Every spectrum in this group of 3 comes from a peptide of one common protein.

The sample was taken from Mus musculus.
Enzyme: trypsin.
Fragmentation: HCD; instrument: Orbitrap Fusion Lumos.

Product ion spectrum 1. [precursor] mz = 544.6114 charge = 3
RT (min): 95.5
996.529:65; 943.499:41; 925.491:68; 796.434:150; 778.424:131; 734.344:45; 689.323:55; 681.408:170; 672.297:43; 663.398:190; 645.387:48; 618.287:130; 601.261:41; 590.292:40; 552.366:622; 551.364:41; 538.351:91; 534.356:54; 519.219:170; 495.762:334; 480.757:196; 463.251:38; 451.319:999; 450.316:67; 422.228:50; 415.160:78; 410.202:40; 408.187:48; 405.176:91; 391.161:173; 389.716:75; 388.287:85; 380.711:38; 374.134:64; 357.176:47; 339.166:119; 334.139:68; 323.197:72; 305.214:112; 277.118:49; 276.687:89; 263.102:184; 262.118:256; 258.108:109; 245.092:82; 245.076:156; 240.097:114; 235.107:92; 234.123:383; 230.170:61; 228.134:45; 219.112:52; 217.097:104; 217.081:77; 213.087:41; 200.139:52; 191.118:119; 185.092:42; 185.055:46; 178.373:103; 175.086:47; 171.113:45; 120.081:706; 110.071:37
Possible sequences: {"NFEQVAFDETK[TMTpro]": "confident"}
Labelled peaks: {"451.319": "y1", "552.366": "y2", "276.687": "y2²⁺", "681.408": "y3", "796.434": "y4", "943.499": "y5", "262.118": "b2", "391.161": "b3", "519.219": "b4", "618.287": "b5", "689.323": "b6", "534.356": "y2-H2O", "663.398": "y3-H2O", "778.424": "y4-H2O", "389.716": "y4-H2O²⁺", "925.491": "y5-H2O", "463.251": "y5-H2O²⁺", "996.529": "y6-H2O", "245.092": "b2-NH3", "374.134": "b3-NH3", "601.261": "b5-NH3", "672.297": "b6-NH3", "234.123": "a2", "590.292": "a5", "171.113": "int(VA)", "191.118": "int(AF-CO)", "200.139": "int(QV-CO)", "217.081": "int(DE-CO)", "219.112": "int(AF)", "228.134": "int(QV)", "235.107": "int(FD-CO)", "240.097": "int(EQ-H2O)", "245.076": "int(DE)", "258.108": "int(EQ)", "263.102": "int(FD)", "277.118": "int(FE)", "334.139": "int(AFD)", "339.166": "int(EQV-H2O)", "357.176": "int(EQV)", "405.176": "int(FEQ)", "120.081": "imm(F)", "305.214": "tag ion"}

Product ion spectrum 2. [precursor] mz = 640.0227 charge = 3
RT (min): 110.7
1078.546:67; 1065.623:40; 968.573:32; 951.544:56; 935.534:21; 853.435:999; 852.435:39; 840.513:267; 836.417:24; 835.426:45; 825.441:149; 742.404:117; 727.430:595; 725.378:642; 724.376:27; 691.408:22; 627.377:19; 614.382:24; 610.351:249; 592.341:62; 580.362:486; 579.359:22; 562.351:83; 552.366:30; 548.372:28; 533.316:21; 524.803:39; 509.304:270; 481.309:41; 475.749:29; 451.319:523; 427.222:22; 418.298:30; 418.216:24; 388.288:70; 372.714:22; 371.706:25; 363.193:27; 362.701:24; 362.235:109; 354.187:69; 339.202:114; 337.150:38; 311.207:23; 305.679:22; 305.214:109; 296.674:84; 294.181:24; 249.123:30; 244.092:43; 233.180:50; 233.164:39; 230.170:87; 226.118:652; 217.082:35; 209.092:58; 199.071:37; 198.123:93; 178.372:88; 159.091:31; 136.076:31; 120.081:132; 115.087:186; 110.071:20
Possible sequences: {"[TMTpro]-GFTDQPQLFEK[TMTpro]": "confident"}
Labelled peaks: {"451.319": "y1", "580.362": "y2", "727.430": "y3", "840.513": "y4", "968.573": "y5", "1065.623": "y6", "533.316": "y6²⁺", "362.235": "b1", "509.304": "b2", "610.351": "b3", "725.378": "b4", "853.435": "b5", "1078.546": "b7", "562.351": "y2-H2O", "951.544": "y5-NH3", "524.803": "y6-NH3²⁺", "592.341": "b3-H2O", "835.426": "b5-H2O", "836.417": "b5-NH3", "481.309": "a2", "825.441": "a5", "198.123": "int(QP-CO)", "199.071": "int(TD-H2O)", "217.082": "int(TD)", "226.118": "int(QP)", "244.092": "int(DQ)", "249.123": "int(FT)", "339.202": "int(PQL)", "120.081": "imm(F)", "305.214": "tag ion"}

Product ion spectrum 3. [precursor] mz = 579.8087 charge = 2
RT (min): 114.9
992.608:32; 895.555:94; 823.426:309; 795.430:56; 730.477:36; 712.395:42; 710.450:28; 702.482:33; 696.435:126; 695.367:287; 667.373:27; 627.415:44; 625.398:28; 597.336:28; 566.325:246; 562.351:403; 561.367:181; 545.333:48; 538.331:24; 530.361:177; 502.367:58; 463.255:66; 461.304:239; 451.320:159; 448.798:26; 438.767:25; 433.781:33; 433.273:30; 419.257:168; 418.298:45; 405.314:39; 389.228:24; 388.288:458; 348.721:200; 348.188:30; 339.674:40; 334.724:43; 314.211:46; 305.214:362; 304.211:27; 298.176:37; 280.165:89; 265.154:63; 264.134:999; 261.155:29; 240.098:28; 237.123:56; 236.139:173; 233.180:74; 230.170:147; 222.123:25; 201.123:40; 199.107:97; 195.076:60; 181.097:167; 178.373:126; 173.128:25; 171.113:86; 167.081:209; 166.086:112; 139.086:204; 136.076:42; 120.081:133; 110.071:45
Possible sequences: {"[TMTpro]-NFEQVAF": "confident"}
Labelled peaks: {"166.086": "y1", "237.123": "y2", "419.257": "b1", "566.325": "b2", "695.367": "b3", "823.426": "b4", "538.331": "a2", "667.373": "a3", "795.430": "a4", "120.081": "imm(F)", "305.214": "tag ion"}

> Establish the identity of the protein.
Protein disulfide-isomerase A2 (Pdia2, D3Z6P0).

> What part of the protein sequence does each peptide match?
GFTDQPQLFEK (206-216), NFEQVAF (400-406), NFEQVAFDETK (400-410).

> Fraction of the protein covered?
They account for 22 of the protein's 527 residues (4%).